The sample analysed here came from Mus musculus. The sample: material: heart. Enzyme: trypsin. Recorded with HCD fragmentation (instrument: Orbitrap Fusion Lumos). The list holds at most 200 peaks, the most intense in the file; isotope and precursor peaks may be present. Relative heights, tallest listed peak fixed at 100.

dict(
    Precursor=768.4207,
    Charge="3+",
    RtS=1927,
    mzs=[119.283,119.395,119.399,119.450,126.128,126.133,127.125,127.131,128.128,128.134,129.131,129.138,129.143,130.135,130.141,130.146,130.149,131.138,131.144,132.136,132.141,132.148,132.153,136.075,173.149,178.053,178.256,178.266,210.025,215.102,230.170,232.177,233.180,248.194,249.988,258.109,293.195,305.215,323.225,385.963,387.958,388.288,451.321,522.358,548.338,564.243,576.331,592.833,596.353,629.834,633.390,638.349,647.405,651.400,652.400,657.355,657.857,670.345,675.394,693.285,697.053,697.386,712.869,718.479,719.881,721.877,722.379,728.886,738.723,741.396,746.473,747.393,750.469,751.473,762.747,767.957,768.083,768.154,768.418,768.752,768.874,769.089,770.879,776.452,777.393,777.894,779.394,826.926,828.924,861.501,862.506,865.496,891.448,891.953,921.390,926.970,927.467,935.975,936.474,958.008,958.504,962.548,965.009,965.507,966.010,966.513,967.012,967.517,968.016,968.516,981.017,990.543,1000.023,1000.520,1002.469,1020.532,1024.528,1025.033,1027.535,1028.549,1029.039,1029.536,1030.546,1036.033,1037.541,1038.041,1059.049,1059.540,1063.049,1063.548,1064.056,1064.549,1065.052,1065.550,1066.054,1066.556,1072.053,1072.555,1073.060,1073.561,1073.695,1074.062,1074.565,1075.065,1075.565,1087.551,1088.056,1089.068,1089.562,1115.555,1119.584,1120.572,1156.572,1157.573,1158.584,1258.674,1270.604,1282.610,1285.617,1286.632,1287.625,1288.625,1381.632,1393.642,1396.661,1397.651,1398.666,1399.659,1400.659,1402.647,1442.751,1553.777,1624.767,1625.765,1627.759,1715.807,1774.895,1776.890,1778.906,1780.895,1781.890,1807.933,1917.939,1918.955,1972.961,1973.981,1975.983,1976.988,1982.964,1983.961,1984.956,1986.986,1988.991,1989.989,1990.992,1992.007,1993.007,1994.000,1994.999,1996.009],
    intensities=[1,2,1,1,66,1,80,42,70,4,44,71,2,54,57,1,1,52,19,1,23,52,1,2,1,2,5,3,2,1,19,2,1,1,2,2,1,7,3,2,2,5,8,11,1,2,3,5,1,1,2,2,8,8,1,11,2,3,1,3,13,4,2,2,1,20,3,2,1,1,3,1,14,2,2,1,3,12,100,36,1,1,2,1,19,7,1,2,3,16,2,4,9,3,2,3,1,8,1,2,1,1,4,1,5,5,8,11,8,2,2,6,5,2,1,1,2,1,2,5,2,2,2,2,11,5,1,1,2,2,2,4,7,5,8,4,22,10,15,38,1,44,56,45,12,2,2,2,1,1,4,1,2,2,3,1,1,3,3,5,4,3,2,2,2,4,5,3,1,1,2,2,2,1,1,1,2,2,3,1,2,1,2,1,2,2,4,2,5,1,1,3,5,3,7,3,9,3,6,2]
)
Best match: VDK[+304.2071]VDEERYDVEAK[+304.2071]
Reliability: 0.99
PTMs: a TMTpro tag on K3 and a TMTpro tag on K14
Chemical formula: C88[13C]14H165N21[15N]4O34
Calculated mass: 2302.2302 Da
Precursor mass error: +4.4 ppm
Matched intensity: 62%
Backbone bonds with an ion: 12 of 13
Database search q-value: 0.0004
Precursor neutral mass: 2302.240 Da
Matched peaks:
- 768.42: precursor^3
- 127.13: reporter ion
- 129.14: reporter ion
- 128.13: reporter ion
- 126.13: reporter ion
- 130.14: reporter ion
- 130.14: reporter ion
- 131.14: reporter ion
- 132.15: reporter ion
- 129.13: reporter ion
- 127.13: reporter ion
- 768.75: precursor^3 13C
- 132.14: reporter ion
- 721.88: y9^2
- 777.39: b10^2
- 131.14: reporter ion
- 861.50: b5
- 750.47: y4
- 697.05: y12^3
- 522.36: y2
- 657.36: y8^2
- 891.45: b12^2
- 451.32: y1
- 651.40: y3
- 647.41: b3
- 305.22: tag ion
- 777.89: b10^2 13C
- 990.54: b6
- 592.83: y7^2
- 128.13: reporter ion
- 865.50: y5
- 697.39: y12^3 13C
- 1119.58: b7
- 746.47: b4
- 926.97: b13^2
- 828.92: y11^2
- 722.38: y9^2 13C
- 891.95: b12^2 13C
- 712.87: y9-H2O^2
- 826.93: b11^2
- 657.86: y8^2 13C
- 1781.89: b12
- 638.35: b8^2
- 862.51: b5 13C
- 770.88: y10-NH3^2
- 1553.78: b10
- 751.47: y4 13C
- 564.24: internal ERYD
- 718.48: a4
- 762.75: precursor-NH3^3
- 129.14: reporter ion
- 633.39: y3-H2O
- 1442.75: y9
- 136.08: imm. Y
- 769.09: precursor^3 13C2
- 776.45: internal K[+304.2071]VDE
- 215.10: b2
- 132.14: reporter ion
- 927.47: b13^2 13C
- 779.39: y10^2
- 126.13: reporter ion
- 962.55: a6
- 130.15: reporter ion
- 719.88: b9^2
- 629.83: b8-NH3^2
- 132.15: reporter ion
- 652.40: y3 13C